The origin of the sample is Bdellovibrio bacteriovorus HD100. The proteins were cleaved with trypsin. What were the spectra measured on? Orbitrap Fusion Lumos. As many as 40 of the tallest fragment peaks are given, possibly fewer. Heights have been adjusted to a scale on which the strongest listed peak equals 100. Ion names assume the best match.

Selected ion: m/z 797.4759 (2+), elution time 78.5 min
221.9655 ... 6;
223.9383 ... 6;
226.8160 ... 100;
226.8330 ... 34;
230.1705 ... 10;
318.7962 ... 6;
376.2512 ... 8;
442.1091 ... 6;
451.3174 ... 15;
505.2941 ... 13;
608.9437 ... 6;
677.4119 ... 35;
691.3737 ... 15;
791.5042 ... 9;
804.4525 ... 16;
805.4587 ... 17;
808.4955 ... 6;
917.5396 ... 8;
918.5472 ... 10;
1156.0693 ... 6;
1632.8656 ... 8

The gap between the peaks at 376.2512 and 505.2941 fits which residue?
The peaks are 129.0429 apart, matching glutamate (E) with residue mass 129.0426.

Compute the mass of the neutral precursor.
1592.937 Da, the result of (m/z minus 1.00728) times 2.

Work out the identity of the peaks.
451.3174 y1 +K(tmtpro) | 677.4119 y3 +PE | 376.2512 b1 +(tmtpro)-A | 505.2941 b2 +E | 691.3737 b3 +W | 804.4525 b4 +I | 917.5396 b5 +L

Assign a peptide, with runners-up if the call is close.
(tmtpro)-AEWILPEK(tmtpro) 99%